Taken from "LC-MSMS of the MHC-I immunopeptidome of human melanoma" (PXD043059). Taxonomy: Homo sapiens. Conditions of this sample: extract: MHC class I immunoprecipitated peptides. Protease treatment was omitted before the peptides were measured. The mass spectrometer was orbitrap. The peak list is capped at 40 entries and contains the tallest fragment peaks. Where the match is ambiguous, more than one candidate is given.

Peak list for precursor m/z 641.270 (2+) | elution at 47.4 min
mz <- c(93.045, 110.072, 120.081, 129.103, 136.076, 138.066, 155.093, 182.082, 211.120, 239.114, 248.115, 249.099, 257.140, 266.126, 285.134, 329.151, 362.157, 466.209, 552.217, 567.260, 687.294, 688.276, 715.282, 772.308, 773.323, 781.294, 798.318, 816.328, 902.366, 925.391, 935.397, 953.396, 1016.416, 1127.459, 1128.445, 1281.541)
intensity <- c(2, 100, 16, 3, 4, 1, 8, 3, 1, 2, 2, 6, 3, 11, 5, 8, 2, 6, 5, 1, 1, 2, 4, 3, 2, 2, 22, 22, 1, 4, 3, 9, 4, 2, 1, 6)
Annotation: 110.072 [imm. H] | 816.328 [b7] | 798.318 [b7-H2O] | 120.081 [imm. F] | 266.126 [b2] | 953.396 [b8] | 329.151 [y2] | 466.209 [y3] | 249.099 [b2-NH3] | 1281.541 [p] | 285.134 [internal HF] | 552.217 [b5] | 925.391 [a8] | 136.076 [imm. Y] | 1016.416 [y8] | 715.282 [b6] | 257.140 [internal HF-CO] | 182.082 [y1] | 362.157 [b3-H2O] | 248.115 [b2-H2O] | 239.114 [internal TH] | 1127.459 [y9-NH3] | 902.366 [y7] | 567.260 [y4] | 211.120 [internal TH-CO]
Call: HQNGDYTHFY (0.99)
Calculated monoisotopic mass: 1280.5210 Da; Cleavages seen: 7 of 9